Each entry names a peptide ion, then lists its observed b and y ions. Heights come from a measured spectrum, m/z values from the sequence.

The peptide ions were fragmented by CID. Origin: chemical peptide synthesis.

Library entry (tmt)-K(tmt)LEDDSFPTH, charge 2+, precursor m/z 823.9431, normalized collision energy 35
257.124 → 3 "y2"
354.177 → 49 "y3"
501.246 → 6 "y4"
530.308 → 38 "b5^2+"
573.824 → 15 "b6^2+"
587.428 → 12 "b1"
588.278 → 33 "y5"
647.358 → 64 "b7^2+"
695.885 → 30 "b8^2+"
700.512 → 6 "b2"
703.305 → 27 "y6"
746.408 → 50 "b9^2+"
829.555 → 8 "b3"
944.582 → 64 "b4"
947.374 → 2 "y8"
1059.609 → 98 "b5"
1060.458 → 36 "y9"
1146.641 → 18 "b6"
1293.709 → 100 "b7"
1491.810 → 25 "b9"

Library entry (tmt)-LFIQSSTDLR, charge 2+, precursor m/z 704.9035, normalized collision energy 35
288.203 → 55 "y2"
343.254 → 7 "b1"
490.323 → 10 "b2"
591.310 → 1 "y5"
603.407 → 9 "b3"
678.342 → 4 "y6"
731.465 → 9 "b4"
806.400 → 4 "y7"
818.497 → 5 "b5"
905.529 → 2 "b6"
919.484 → 6 "y8"
1006.577 → 2 "b7"
1066.553 → 14 "y9"
1121.604 → 100 "b8"
1234.688 → 3 "b9"

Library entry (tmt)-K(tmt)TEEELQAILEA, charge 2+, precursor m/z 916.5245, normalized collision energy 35
587.428 → 1 "b1"
594.847 → 3 "b6^2+"
658.877 → 33 "b7^2+"
694.395 → 100 "b8^2+"
750.937 → 99 "b9^2+"
807.479 → 51 "b10^2+"
817.518 → 2 "b3"
872.001 → 74 "b11^2+"
946.561 → 1 "b4"
1075.604 → 2 "b5"
1188.688 → 5 "b6"
1316.746 → 4 "b7"
1387.783 → 4 "b8"
1500.867 → 2 "b9"

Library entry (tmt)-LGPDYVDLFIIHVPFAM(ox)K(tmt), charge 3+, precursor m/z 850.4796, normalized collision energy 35
343.254 → 7 "b1"
376.276 → 3 "y1"
400.276 → 2 "b2"
419.738 → 4 "y5^2+"
469.273 → 4 "y6^2+"
497.328 → 3 "b3"
523.311 → 4 "y2"
537.802 → 6 "y7^2+"
594.348 → 10 "y3"
612.355 → 9 "b4"
650.886 → 6 "y9^2+"
724.420 → 20 "y10^2+"
741.417 → 16 "y4"
775.419 → 25 "b5"
780.962 → 19 "y11^2+"
806.950 → 100 "b12^2+"
838.469 → 78 "y5"
856.485 → 13 "b13^2+"
874.487 → 7 "b6"
888.010 → 3 "y13^2+"
905.011 → 4 "b14^2+"
937.538 → 13 "y6"
969.542 → 38 "y14^2+"
978.545 → 4 "b15^2+"
989.514 → 15 "b7"
1014.064 → 5 "b16^2+"
1027.055 → 3 "y15^2+"
1074.597 → 10 "y7"
1075.582 → 10 "y16^2+"
1087.582 → 4 "b17^2+"
1102.598 → 8 "b8"
1104.092 → 8 "y17^2+"
1187.681 → 4 "y8"
1249.667 → 7 "b9"
1300.765 → 2 "y9"
1362.751 → 10 "b10"
1447.833 → 2 "y10"
1475.835 → 17 "b11"

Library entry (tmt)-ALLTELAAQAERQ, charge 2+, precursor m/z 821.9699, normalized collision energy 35
301.207 → 20 "b1"
303.178 → 7 "y2"
414.291 → 33 "b2"
432.220 → 2 "y3"
503.257 → 6 "y4"
527.375 → 26 "b3"
628.423 → 15 "b4"
631.316 → 7 "y5"
702.353 → 17 "y6"
748.935 → 64 "b12^2+"
757.466 → 100 "b5"
773.390 → 25 "y7"
870.550 → 29 "b6"
886.474 → 33 "y8"
941.587 → 33 "b7"
1012.624 → 19 "b8"
1015.517 → 20 "y9"
1116.564 → 51 "y10"
1140.683 → 13 "b9"
1211.720 → 7 "b10"
1229.648 → 32 "y11"
1340.762 → 9 "b11"
1342.733 → 23 "y12"